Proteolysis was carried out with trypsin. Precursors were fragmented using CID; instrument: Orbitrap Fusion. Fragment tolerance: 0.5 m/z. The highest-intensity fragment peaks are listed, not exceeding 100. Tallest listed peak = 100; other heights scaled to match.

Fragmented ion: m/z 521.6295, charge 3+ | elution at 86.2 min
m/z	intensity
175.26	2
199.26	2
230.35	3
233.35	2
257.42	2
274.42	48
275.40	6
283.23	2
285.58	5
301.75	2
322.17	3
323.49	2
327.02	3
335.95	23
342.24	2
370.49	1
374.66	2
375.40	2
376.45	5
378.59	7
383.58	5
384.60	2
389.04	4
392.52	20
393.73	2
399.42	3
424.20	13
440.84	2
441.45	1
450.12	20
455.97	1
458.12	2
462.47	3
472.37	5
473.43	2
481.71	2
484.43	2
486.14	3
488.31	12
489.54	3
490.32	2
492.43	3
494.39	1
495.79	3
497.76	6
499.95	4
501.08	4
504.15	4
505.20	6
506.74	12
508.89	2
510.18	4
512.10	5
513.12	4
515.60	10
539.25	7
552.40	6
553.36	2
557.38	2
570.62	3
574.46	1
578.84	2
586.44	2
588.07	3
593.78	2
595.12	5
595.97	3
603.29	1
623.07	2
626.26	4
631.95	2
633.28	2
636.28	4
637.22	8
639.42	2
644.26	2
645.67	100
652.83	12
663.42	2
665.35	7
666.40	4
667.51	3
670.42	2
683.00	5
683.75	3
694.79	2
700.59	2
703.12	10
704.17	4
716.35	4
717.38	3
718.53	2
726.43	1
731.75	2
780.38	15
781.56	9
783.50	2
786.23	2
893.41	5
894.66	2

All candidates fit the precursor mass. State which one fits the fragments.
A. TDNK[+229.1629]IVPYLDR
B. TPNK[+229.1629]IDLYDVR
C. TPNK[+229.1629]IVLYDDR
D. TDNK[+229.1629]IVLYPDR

Answer: B

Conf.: confident, 99%
Assigned peaks: 175.26 -> y1 +R, 274.42 -> y2 +V, 552.40 -> y4 +YD, 665.35 -> y5 +L, 780.38 -> y6 +D, 893.41 -> y7 +I, 488.31 -> y10^3+ +PNK[+229.1629], 335.95 -> b4^2+, 392.52 -> b5^2+ +I, 506.74 -> b7^2+ +DL, 645.67 -> b9^2+ +YD, 515.60 -> parent-18^3+, 553.36 -> y4 isotope, 666.40 -> y5 isotope, 781.56 -> y6 isotope